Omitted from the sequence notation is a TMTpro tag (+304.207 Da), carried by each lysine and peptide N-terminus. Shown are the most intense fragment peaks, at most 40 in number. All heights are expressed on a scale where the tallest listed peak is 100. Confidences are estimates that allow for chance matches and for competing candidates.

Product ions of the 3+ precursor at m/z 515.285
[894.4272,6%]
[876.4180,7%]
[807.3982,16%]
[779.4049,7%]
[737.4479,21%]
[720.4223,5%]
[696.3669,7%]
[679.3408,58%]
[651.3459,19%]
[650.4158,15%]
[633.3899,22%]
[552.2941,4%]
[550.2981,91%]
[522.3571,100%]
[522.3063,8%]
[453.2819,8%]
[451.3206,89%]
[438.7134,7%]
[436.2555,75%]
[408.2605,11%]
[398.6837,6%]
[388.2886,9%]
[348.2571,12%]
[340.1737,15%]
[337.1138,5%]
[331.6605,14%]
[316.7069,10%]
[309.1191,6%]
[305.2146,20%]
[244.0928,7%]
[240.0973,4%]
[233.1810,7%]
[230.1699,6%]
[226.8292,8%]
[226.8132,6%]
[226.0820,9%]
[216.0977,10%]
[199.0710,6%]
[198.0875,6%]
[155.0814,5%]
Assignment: MNEQSQAK (confidence 0.99)
Formula: C52[13C]14H112N14[15N]4O21S
Theoretical neutral mass: 1542.8321 Da
Share of listed intensity explained: 81%
Bond coverage: 7 of 7
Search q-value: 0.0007
Interpreted peaks:
451.3206	y1
522.3571	y2
650.4158	y3
737.4479	y4
436.2555	b1
550.2981	b2
679.3408	b3
807.3982	b4
894.4272	b5
633.3899	y3-17
720.4223	y4-17
876.4180	b5-18
408.2605	a1
522.3063	a2
651.3459	a3
779.4049	a4
198.0875	internal QS-18
216.0977	internal QS
226.0820	internal NE-18
244.0928	internal NE
305.2146	intact tag

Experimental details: Proteins were digested with trypsin. The spectra were recorded on Orbitrap Fusion Lumos.